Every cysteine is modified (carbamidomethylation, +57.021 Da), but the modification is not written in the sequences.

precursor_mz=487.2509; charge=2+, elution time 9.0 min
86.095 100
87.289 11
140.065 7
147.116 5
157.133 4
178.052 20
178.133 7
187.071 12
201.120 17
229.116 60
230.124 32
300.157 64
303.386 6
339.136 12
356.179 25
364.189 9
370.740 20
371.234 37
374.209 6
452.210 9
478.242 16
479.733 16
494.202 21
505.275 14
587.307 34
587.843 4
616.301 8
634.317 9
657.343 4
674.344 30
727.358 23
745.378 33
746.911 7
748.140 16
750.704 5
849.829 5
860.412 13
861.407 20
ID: LDASTDPVR
Conf.: very strong
Other possibilities: n/a
Molecular formula: C40H68N12O16
Theoretical neutral mass: 972.4876 Da
Share of listed intensity explained: 60%
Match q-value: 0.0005
Protein match: A-kinase anchoring protein 3 (AKAP3, A0A3Q2HIA1)
Protein positions: 39-47
Taxon: Equus caballus
Labelled peaks: 371.234: y3 | 587.307: y5 | 674.344: y6 | 745.378: y7 | 860.412: y8 | 229.116: b2 | 300.157: b3 | 727.358: y7-H2O | 364.189: y7-H2O++ | 201.120: a2 | 478.242: parent-H2O++ | 187.071: internal DA | 86.095: immonium L/I

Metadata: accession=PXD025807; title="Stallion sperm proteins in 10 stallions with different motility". In terms of species, the sample is from Equus caballus. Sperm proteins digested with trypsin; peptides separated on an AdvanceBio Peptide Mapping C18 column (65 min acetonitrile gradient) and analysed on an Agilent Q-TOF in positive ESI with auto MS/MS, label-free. Sample details: material: spermatozoa; method: reversed-phase UHPLC, positive ESI, Q-TOF, auto MS/MS, label-free. enzyme=trypsin. How were the ions fragmented? By CID.